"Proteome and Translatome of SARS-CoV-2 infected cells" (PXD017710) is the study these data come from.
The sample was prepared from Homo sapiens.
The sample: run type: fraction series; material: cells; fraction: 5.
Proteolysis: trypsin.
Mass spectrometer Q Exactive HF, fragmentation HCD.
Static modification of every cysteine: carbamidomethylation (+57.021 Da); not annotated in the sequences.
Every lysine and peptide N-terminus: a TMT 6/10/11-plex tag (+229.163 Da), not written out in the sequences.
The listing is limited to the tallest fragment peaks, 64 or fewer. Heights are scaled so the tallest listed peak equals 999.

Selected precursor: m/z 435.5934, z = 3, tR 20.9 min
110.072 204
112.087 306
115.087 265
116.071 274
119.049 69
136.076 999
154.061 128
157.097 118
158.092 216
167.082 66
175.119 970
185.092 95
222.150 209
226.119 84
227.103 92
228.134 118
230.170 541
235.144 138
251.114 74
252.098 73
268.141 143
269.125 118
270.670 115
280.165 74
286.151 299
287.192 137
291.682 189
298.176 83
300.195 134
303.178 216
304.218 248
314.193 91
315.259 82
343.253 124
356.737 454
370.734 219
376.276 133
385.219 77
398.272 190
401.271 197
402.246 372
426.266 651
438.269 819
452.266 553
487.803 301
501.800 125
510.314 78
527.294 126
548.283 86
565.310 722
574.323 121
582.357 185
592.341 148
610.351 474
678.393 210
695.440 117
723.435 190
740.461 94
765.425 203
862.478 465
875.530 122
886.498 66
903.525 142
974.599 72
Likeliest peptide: GRPSLYVQR
Match confidence: 0.99
Calculated mass: 1303.7564 Da
Error: +1.5 ppm
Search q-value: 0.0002
Source protein: Mitotic interactor and substrate of PLK1 (MISP, Q8IVT2)
Location: 345-353
Organism: Homo sapiens
Precursor neutral mass: 1303.758 Da
Peak assignments: 112.087 = imm(R-NH3), 136.076 = imm(Y), 157.097 = internal-PS-CO, 158.092 = y1-NH3, 167.082 = internal-PS-H2O, 175.119 = y1, 185.092 = internal-PS, 222.150 = b2++, 228.134 = internal-VQ, 230.170 = tag ion, 280.165 = internal-PSL-H2O, 286.151 = y2-NH3, 287.192 = b1, 298.176 = internal-PSL, 303.178 = y2, 314.193 = b4++, 370.734 = b5++, 385.219 = y3-NH3, 402.246 = y3, 426.266 = b2-NH3, 452.266 = b6++, 501.800 = b7++, 548.283 = y4-NH3, 565.310 = y4, 610.351 = b4-NH3, 678.393 = y5, 723.435 = b5-NH3, 740.461 = b5, 765.425 = y6, 862.478 = y7, 875.530 = a6, 886.498 = b6-NH3, 903.525 = b6